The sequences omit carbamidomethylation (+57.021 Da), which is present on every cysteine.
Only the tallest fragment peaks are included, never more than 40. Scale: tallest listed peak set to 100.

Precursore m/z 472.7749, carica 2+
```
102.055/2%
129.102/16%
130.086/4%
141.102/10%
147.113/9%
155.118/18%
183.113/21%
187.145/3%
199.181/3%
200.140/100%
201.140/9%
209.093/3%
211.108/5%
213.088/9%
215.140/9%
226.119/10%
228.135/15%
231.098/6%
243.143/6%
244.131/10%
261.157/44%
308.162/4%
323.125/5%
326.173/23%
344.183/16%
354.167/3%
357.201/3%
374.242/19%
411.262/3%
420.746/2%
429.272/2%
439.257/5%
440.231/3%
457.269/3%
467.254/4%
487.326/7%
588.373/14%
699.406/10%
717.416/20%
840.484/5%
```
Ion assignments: 102.055 is E immonium | 129.102 is y(1)-H2O | 130.086 is y(1)-NH3 | 147.113 is y(1) | 187.145 is internal TL-CO | 200.140 is a(2) | 211.108 is b(2)-NH3 | 213.088 is internal ET-H2O | 215.140 is internal TL | 228.135 is b(2) | 231.098 is internal ET | 244.131 is y(2)-NH3 | 261.157 is y(2) | 326.173 is internal IET-H2O | 344.183 is internal IET | 374.242 is y(3) | 457.269 is internal IETL | 487.326 is y(4) | 588.373 is y(5) | 699.406 is y(6)-H2O | 717.416 is y(6)
What it could be:
* NIETLINK (prob. 0.98)
Calculated monoisotopic mass: 943.5338 Da | Mass error: +1.5 ppm | Share of listed intensity explained: 74% | Bonds covered: 6 of 7 | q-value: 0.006

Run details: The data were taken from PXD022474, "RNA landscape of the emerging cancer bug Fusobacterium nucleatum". Sample organism: Fusobacterium nucleatum subsp. nucleatum ATCC 23726. Sample conditions: strain: ATCC 23726. The enzyme used for digestion was trypsin. Mass spectrometer Orbitrap Fusion, fragmentation HCD.